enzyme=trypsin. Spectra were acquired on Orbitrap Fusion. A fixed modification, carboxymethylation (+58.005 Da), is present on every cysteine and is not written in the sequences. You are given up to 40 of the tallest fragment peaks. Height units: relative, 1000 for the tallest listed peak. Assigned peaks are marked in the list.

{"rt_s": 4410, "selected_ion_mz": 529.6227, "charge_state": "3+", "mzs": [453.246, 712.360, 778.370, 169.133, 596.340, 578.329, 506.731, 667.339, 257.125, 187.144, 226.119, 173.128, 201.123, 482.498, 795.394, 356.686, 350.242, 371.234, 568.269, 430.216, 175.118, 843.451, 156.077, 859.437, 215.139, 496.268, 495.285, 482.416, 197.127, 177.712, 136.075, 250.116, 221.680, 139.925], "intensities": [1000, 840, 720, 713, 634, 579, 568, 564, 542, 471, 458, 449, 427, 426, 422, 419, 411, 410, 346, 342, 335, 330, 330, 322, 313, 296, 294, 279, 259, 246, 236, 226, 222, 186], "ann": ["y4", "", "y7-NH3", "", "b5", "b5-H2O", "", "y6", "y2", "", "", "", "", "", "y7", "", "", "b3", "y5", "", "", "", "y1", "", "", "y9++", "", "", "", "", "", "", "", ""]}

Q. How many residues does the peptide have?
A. Its length is 14 residues.

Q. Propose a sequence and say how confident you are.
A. EKLPQPVQVDPVTH (confidence 99%)